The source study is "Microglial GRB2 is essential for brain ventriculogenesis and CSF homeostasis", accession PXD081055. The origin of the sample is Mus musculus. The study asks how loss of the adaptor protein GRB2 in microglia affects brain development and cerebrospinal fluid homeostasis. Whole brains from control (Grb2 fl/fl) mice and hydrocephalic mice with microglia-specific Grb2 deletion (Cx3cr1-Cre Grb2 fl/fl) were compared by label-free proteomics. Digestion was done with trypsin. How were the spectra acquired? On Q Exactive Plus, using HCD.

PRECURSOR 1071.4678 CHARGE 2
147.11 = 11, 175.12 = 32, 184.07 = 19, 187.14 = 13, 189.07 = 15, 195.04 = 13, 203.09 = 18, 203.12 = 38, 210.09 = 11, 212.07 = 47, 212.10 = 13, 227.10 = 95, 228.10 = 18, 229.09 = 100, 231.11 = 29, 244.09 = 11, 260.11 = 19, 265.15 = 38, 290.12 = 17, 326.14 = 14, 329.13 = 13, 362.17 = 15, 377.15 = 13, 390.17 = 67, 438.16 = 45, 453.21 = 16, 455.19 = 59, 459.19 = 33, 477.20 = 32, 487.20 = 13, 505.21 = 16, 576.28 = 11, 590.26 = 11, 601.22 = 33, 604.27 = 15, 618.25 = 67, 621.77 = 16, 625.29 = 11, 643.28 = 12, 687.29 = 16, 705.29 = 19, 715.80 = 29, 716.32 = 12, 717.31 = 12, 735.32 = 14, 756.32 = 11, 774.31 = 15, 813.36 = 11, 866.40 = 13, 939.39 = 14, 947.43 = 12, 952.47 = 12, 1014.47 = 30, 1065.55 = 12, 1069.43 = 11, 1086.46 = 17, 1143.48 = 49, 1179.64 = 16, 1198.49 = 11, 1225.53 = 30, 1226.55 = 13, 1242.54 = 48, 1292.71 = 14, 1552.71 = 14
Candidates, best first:
  NNPEYSSFFGVMGASSAMVF (0.99)
PTMs: none; Chemical formula: C96H136N22O30S2; Theoretical neutral mass: 2140.9234 Da; Precursor mass error: -1.1 ppm; Intensity explained: 50%; Bond coverage: 10 of 19; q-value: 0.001; Measured neutral mass: 2140.921 Da
What each peak is: 212.07 -> b2-NH3+, 229.09 -> b2+, 260.11 -> internal MGA, 265.15 -> y2+, 290.12 -> internal SAM, 326.14 -> b3+, 377.15 -> internal SSAM, 390.17 -> internal PEY, 438.16 -> b4-NH3+, 455.19 -> b4+, 477.20 -> internal PEYS, 590.26 -> a5+, 601.22 -> b5-NH3+, 618.25 -> b5+, 705.29 -> b6+, 774.31 -> b7-H2O+, 939.39 -> b8+, 1069.43 -> b9-NH3+, 1086.46 -> b9+, 1143.48 -> b10+, 1225.53 -> b11-NH3+, 1242.54 -> b11+